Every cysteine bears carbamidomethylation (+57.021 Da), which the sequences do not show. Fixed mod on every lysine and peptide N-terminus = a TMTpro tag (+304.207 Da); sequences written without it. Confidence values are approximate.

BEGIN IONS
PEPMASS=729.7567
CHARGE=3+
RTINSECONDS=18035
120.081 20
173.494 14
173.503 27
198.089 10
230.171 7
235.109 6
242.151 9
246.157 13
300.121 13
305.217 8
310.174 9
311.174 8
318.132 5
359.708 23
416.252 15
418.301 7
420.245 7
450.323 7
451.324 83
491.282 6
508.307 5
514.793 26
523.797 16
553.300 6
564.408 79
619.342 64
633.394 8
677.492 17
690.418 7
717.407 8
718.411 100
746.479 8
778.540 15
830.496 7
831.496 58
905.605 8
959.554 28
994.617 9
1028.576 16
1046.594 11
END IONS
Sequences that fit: {"DAQVLQSFSETLLK": 0.99}
Monoisotopic mass: 2186.2444 Da
Error: +1.8 ppm
Matched intensity: 71%
Backbone bonds with an ion: 12 of 13
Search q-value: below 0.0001
Protein match: Tubulin-specific chaperone D (Tbcd, Q8BYA0)
Protein positions: 1018-1031
Fragment matches: {"imm(F)": 120.081, "SF internal": 235.109, "LQ internal": 242.151, "SET-18 internal": 300.121, "tag ion": 305.217, "SET internal": 318.132, "b1": 420.245, "y1": 451.324, "b2": 491.282, "y2": 564.408, "b3": 619.342, "y3": 677.492, "a4": 690.418, "b4": 718.411, "y4": 778.540, "b5": 831.496, "b6": 959.554, "y6": 994.617, "b7-18": 1028.576, "b7": 1046.594}

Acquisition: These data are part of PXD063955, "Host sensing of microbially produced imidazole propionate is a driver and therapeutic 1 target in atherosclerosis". The specimen is from Mus musculus. The study tests whether the microbial metabolite imidazole propionate (ImP) drives atherosclerosis through the imidazoline-1 receptor in myeloid cells. Mouse bone marrow-derived macrophages and embryonic fibroblasts were treated in vitro with or without ImP (10 µM), with or without the receptor antagonist AGN192403, for 3 h, then analysed by proteomics and phosphoproteomics. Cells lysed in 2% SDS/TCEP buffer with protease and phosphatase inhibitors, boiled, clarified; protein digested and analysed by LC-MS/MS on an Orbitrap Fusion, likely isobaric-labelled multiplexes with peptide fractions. Enzyme used for proteolysis: trypsin. Fragment spectra were generated by HCD and measured on Orbitrap Fusion.